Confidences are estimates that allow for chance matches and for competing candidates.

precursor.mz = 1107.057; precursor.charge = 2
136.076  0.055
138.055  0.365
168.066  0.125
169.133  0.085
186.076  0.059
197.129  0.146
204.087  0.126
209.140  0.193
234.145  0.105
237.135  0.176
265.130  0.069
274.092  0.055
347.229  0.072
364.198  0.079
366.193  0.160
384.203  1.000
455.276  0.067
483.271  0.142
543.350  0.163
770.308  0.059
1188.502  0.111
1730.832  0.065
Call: FVHVPDTFDGHFDGVPVISK (prob. 90%)
Chemical formula: C104H149N25O29; Calculated mass: 2212.0953 Da; Protein match: Inter-alpha-trypsin inhibitor heavy chain 2 (ITIH2, F7DAF6); Protein positions: 223-242; Organism: Equus caballus
Explained peaks:
ion	m/z
y2+	234.145
y3+	347.229
y5+	543.350
y16+	1730.832
b3+	384.203
b4+	483.271
b3-H2O+	366.193
a4+	455.276
int(VP-CO)	169.133
int(VP)	197.129
int(VH-CO)	209.140
int(VH)	237.135

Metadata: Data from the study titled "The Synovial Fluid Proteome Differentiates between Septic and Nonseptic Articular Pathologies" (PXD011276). Taxon: Equus caballus. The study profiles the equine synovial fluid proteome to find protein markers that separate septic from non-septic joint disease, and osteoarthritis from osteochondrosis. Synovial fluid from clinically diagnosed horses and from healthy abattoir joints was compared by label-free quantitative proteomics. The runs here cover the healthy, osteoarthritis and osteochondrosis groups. Protein cleavage by trypsin. Acquisition was done on Q Exactive.